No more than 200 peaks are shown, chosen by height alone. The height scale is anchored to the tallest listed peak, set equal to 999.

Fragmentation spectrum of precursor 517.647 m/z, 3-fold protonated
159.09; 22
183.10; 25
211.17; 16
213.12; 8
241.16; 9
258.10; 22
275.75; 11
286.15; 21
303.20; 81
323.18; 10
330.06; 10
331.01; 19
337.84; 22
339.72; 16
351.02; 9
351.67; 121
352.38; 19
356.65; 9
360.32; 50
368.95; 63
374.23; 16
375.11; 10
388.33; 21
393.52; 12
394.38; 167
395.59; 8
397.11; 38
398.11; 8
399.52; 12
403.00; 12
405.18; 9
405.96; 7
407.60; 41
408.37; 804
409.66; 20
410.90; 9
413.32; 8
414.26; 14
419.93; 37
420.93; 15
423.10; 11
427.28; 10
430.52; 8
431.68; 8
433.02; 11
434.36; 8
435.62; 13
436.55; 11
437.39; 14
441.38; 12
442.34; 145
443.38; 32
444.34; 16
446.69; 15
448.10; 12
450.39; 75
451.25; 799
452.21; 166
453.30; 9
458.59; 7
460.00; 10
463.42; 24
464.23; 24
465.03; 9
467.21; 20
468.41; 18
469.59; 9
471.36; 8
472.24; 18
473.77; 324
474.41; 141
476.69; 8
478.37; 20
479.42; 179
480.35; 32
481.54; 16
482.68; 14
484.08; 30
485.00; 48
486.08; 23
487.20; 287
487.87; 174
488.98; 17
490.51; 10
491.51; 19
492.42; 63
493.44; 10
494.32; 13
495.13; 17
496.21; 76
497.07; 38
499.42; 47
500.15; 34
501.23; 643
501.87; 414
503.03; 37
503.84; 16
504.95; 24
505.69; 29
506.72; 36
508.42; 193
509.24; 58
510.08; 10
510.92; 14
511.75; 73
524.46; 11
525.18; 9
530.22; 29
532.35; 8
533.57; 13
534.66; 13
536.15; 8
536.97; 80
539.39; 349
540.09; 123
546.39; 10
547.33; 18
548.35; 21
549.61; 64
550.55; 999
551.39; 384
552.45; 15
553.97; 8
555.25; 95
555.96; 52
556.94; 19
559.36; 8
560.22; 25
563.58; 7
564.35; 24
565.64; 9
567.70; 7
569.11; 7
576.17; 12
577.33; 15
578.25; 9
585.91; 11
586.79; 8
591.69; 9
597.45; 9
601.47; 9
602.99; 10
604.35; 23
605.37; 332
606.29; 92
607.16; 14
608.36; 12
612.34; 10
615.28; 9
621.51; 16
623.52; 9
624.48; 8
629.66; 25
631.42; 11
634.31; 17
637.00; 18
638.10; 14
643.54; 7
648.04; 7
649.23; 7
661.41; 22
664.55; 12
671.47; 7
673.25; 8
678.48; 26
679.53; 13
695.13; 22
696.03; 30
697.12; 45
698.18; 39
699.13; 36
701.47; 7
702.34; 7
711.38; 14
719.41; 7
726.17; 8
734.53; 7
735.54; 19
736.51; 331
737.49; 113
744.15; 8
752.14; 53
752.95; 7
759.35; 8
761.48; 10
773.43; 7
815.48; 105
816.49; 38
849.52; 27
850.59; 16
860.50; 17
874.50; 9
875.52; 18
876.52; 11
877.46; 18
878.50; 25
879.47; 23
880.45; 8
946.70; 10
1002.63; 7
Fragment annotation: [(451.25, "y1"), (550.55, "y2"), (736.51, "y3"), (849.52, "y4"), (473.77, "y5(2+)"), (555.25, "y6(2+)"), (442.34, "b1"), (605.37, "b2"), (303.20, "b2(2+)"), (351.67, "b3(2+)"), (815.48, "b4"), (408.37, "b4(2+)"), (501.23, "b5(2+)"), (159.09, "imm W"), (443.38, "b1 isotope"), (452.21, "y1 isotope"), (551.39, "y2 isotope"), (606.29, "b2 isotope"), (737.49, "y3 isotope"), (816.49, "b4 isotope"), (850.59, "y4 isotope")]
Proposed sequence: (tmtpro)-HYPLWVK(tmtpro), probability 0.99
Mods: a TMTpro tag on the N-terminus and a TMTpro tag on K7
Theoretical neutral mass: 1549.9266 Da
Share of listed intensity explained: 52%
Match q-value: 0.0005
Protein: MAX gene-associated protein (MGA, Q8IWI9)
Protein positions: 1156-1162
Stretches of unproven order: none

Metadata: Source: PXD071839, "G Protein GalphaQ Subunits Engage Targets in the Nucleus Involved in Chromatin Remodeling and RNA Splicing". Derived from Homo sapiens. Sample conditions: strain: HEK293A; material: cells; extract: streptavidin pulldown of biotinylated proteins; multiplexed conditions: Galphaq(Q209L)-TurboID, Galphaq(wild type)-TurboID, TurboID-CaaX control. The protein sample was treated with trypsin for digestion. Acquired on Orbitrap Fusion with CID. Fragment m/z values are accurate only to about 0.5.